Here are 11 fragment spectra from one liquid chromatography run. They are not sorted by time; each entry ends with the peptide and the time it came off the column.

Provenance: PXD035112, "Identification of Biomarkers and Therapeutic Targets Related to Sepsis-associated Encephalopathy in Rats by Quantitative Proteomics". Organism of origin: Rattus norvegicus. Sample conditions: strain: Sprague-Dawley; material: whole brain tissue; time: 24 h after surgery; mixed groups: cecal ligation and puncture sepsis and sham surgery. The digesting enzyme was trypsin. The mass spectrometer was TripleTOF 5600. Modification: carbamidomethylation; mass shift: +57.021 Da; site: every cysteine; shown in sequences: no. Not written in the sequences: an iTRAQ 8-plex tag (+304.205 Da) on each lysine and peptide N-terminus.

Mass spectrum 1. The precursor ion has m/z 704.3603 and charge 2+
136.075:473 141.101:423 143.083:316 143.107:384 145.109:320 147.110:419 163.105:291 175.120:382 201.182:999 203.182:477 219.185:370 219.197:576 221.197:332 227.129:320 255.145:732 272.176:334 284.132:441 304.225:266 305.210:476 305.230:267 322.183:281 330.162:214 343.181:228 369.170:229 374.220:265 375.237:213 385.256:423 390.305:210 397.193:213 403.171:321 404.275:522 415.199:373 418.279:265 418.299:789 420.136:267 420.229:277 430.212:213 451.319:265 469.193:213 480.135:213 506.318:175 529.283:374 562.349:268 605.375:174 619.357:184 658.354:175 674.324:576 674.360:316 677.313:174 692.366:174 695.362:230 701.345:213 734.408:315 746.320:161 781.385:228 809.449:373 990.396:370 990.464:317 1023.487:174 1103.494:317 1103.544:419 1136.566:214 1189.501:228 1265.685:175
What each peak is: 175.120 = y1, 272.176 = y2, 385.256 = y3, 674.324 = y5, 418.299 = b1, 734.408 = b4, 1023.487 = b6, 1136.566 = b7, 255.145 = y2-NH3, 390.305 = a1, 695.362 = precursor-H2O++, 403.171 = internal CEL
Best match: ISNDCELPR
Assignment confidence: 99%
Recorded at 10.8 min

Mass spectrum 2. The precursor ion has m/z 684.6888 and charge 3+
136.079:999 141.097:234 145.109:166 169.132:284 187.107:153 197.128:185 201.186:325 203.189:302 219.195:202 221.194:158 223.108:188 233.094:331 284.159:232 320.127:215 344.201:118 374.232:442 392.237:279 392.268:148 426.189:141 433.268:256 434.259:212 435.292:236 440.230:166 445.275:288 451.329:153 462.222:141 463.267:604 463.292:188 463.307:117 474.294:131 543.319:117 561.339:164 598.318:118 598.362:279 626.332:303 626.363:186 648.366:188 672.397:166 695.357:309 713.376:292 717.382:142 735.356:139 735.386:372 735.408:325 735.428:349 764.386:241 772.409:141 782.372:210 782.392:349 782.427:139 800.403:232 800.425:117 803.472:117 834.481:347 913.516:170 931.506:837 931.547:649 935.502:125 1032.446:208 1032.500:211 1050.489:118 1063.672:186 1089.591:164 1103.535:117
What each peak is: 474.294 = y4, 561.339 = y5, 648.366 = y6, 735.408 = y7, 834.481 = y8, 931.506 = y9, 1089.591 = y11, 392.237 = b1, 713.376 = b4, 800.403 = b5, 1050.489 = b7, 543.319 = y5-H2O, 717.382 = y7-H2O, 913.516 = y9-H2O, 445.275 = b2-H2O, 695.357 = b4-H2O, 782.392 = b5-H2O, 1032.500 = b7-H2O, 1103.535 = b8-H2O, 435.292 = a2, 772.409 = a5, 284.159 = internal PVS
Best match: SAYSSYSAPVSSSLSVR
Assignment confidence: 99%
Recorded at 21.0 min

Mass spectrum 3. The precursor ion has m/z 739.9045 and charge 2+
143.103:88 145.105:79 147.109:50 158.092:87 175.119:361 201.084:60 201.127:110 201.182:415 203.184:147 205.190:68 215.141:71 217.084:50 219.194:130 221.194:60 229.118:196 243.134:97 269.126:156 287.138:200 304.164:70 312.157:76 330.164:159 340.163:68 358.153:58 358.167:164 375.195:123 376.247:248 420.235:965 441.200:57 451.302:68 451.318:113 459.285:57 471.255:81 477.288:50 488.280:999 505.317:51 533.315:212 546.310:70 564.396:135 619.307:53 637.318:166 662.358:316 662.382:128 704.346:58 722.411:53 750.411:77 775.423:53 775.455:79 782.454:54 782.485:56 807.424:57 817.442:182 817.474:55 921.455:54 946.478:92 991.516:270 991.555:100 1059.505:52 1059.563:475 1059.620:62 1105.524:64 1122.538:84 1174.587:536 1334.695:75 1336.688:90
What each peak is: 175.119 = y1, 304.164 = y2, 375.195 = y3, 488.280 = y4, 704.346 = y6, 817.442 = y7, 946.478 = y8, 1059.563 = y9, 420.235 = b1, 533.315 = b2, 662.358 = b3, 775.455 = b4, 991.516 = b6, 158.092 = y1-NH3, 287.138 = y2-NH3, 358.167 = y3-NH3, 471.255 = y4-NH3, 505.317 = a2, 201.084 = internal AE, 229.118 = internal DL, 243.134 = internal LE, 330.164 = internal LTD
Best match: DLELTDLAER
Assignment confidence: 99%
Recorded at 29.6 min

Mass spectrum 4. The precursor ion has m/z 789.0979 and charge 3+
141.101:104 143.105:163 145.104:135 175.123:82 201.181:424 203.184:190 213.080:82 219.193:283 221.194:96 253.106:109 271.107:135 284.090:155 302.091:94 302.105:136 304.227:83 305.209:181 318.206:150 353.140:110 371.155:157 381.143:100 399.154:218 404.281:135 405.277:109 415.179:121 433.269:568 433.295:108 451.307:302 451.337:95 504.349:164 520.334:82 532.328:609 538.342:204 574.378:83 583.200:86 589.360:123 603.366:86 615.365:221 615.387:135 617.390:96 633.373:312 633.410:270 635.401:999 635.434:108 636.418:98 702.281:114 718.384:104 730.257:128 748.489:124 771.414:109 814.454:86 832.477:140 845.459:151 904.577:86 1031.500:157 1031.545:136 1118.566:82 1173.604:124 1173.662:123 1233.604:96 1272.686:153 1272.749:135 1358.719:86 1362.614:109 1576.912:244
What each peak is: 538.342 = y2, 635.401 = y3, 318.206 = y3++, 748.489 = y4, 904.577 = y6, 433.269 = b1, 845.459 = b5, 1031.545 = b7, 1118.566 = b8, 1233.604 = b9, 1362.614 = b10, 520.334 = y2-H2O, 617.390 = y3-H2O, 615.365 = y9-H2O++, 615.387 = b3-H2O, 405.277 = a1, 504.349 = a2, 371.155 = internal TPDG, 399.154 = internal PDGE
Best match: QVTPDGESDEVGVIPSK
Assignment confidence: 99%
Recorded at 18.1 min

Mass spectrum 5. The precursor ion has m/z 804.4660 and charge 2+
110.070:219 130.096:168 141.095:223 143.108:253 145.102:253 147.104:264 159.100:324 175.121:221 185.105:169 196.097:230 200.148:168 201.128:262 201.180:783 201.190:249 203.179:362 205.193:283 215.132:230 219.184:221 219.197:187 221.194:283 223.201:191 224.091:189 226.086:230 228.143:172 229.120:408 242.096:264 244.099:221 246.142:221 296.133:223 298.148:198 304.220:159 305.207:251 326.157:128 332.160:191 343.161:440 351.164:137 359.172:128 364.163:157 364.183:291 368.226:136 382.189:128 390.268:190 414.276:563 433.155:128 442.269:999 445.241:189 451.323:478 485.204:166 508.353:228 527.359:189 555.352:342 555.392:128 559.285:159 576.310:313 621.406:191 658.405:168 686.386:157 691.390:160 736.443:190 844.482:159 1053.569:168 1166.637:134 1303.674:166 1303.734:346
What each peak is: 451.323 = y1, 736.443 = y4, 1053.569 = y6, 1166.637 = y7, 442.269 = b1, 555.352 = b2, 686.386 = b3, 414.276 = a1, 527.359 = a2, 658.405 = a3, 110.070 = imm(H)
Best match: HLMWDLGK
Assignment confidence: 95%
Recorded at 24.7 min

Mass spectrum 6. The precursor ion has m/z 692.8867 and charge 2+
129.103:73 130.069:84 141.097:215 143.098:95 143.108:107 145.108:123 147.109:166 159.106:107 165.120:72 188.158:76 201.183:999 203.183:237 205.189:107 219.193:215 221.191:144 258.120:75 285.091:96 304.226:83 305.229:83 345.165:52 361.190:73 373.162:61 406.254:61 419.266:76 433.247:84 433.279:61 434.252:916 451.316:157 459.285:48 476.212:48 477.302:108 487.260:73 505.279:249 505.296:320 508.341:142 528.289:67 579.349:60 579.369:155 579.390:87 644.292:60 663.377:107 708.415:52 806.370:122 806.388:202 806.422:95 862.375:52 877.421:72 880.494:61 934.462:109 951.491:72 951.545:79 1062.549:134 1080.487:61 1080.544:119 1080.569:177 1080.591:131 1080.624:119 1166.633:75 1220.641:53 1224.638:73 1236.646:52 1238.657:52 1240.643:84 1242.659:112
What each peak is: 451.316 = y1, 508.341 = y2, 579.369 = y3, 880.494 = y5, 434.252 = b1, 505.296 = b2, 806.388 = b4, 877.421 = b5, 934.462 = b6, 406.254 = a1, 477.302 = a2, 663.377 = a3
Best match: EAWDAGK
Assignment confidence: 90%
Recorded at 10.2 min

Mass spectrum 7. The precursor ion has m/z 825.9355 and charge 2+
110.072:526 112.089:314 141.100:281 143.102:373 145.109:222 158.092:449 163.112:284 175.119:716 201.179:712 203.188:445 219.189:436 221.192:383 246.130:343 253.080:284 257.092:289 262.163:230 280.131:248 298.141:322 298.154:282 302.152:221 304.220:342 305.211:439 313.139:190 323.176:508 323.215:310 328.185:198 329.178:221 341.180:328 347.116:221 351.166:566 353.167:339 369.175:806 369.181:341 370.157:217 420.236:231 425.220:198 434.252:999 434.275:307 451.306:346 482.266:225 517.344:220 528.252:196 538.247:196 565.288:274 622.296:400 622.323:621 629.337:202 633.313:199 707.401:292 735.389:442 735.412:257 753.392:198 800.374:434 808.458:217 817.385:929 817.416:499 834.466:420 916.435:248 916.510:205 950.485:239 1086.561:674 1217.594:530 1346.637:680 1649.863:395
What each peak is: 175.119 = y1, 633.313 = y6, 817.385 = y8, 1086.561 = y11, 1217.594 = y12, 434.252 = b1, 565.288 = b2, 622.323 = b3, 735.412 = b4, 834.466 = b5, 158.092 = y1-NH3, 800.374 = y8-NH3, 707.401 = a4, 817.416 = precursor-NH3++, 302.152 = internal MGI, 305.211 = cleaved tag
Best match: EMGIVPSWGGASR
Assignment confidence: 99%
Recorded at 30.6 min

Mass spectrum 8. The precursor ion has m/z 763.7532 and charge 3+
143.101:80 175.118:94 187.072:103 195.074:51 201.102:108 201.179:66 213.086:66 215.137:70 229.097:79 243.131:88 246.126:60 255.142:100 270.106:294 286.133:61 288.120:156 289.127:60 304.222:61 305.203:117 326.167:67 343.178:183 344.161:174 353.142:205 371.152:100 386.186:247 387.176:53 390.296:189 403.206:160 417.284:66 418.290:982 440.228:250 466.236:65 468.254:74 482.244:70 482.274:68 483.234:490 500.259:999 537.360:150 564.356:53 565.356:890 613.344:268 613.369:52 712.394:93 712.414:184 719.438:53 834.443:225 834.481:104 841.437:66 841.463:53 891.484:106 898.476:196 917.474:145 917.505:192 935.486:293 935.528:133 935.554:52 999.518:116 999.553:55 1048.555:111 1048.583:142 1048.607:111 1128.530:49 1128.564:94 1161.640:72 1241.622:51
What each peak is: 175.118 = y1, 403.206 = y3, 500.259 = y4, 613.344 = y5, 712.414 = y6, 841.463 = y7, 898.476 = y8, 999.518 = y9, 1128.564 = y10, 418.290 = b1, 565.356 = b2, 719.438 = b4, 834.481 = b5, 935.528 = b6, 1048.607 = b7, 289.127 = y2-NH3, 386.186 = y3-NH3, 483.234 = y4-NH3, 917.505 = b6-H2O, 390.296 = a1, 537.360 = a2, 187.072 = internal GE, 201.102 = internal PM-CO, 215.137 = internal TI, 229.097 = internal PM, 243.131 = internal LE, 270.106 = internal PGD, 288.120 = internal ETG, 371.152 = internal PGDT
Best match: IFPGDTILETGEVIPPMR
Assignment confidence: 99%
Recorded at 59.6 min

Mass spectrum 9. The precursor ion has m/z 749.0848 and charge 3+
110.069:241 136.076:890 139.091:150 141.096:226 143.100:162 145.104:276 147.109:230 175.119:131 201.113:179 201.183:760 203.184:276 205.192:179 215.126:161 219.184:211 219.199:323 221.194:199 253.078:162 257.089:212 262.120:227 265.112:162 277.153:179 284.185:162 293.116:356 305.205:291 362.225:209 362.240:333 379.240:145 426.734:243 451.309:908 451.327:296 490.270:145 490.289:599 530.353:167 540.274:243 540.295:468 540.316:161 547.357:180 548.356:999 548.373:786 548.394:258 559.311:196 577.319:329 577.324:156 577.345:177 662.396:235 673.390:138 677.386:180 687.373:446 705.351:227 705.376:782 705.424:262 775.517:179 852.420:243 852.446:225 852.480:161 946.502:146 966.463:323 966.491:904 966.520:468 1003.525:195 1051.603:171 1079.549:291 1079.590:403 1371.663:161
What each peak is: 451.309 = y1, 548.373 = y2, 362.240 = b1, 490.289 = b2, 577.324 = b3, 705.376 = b4, 852.446 = b5, 966.491 = b6, 1079.590 = b7, 1371.663 = b9, 559.311 = b3-H2O, 687.373 = b4-H2O, 677.386 = a4, 136.076 = imm(Y)
Best match: GQSQFNIYEVINPK
Assignment confidence: 99%
Recorded at 42.5 min

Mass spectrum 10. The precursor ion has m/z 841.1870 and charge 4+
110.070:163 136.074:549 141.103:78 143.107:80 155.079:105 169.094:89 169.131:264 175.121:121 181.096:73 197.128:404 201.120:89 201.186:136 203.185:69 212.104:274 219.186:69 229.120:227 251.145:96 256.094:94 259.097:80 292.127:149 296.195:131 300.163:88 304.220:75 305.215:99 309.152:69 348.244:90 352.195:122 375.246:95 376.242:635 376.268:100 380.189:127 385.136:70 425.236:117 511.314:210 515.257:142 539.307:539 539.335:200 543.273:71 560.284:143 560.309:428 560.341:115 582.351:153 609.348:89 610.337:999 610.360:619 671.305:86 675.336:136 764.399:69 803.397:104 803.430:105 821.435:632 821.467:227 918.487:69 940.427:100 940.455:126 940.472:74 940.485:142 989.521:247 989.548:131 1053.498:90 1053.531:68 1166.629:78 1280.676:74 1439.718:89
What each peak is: 175.121 = y1, 560.309 = y5, 675.336 = y6, 803.397 = y7, 940.455 = y8, 1053.531 = y9, 1166.629 = y10, 1439.718 = y13, 539.307 = b2, 610.360 = b3, 821.435 = b6, 918.487 = b7, 989.548 = b8, 1280.676 = b10, 803.430 = b6-H2O, 511.314 = a2, 582.351 = a3, 212.104 = internal PGG, 296.195 = internal PVV, 309.152 = internal PGGP, 380.189 = internal PGGPA, 425.236 = internal PVVE, 110.070 = imm(H), 136.074 = imm(Y)
Best match: AYAPGGPAYQPVVEAFGTDILHQDGTINR
Assignment confidence: 99%
Recorded at 57.0 min

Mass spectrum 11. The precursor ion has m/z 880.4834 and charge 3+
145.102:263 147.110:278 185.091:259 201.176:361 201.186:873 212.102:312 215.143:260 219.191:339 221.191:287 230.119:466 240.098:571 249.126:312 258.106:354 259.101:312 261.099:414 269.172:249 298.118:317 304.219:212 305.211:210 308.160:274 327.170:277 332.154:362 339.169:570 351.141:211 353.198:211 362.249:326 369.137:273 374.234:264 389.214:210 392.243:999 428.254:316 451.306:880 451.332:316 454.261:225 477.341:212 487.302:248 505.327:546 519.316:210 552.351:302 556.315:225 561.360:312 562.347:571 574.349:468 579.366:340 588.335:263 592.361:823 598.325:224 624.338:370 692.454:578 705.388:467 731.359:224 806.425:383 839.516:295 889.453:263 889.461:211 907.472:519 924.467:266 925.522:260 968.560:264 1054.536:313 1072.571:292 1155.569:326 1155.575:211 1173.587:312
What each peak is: 579.366 = y2, 692.454 = y3, 839.516 = y4, 968.560 = y5, 392.243 = b1, 505.327 = b2, 592.361 = b3, 1072.571 = b7, 1173.587 = b8, 561.360 = y2-H2O, 562.347 = y2-NH3, 574.349 = b3-H2O, 705.388 = b4-H2O, 806.425 = b5-H2O, 907.472 = b6-H2O, 1054.536 = b7-H2O, 1155.575 = b8-H2O, 477.341 = a2, 389.214 = internal FLQ, 305.211 = cleaved tag
Best match: SISMTTFTQQEIEFLQK
Assignment confidence: 99%
Recorded at 58.5 min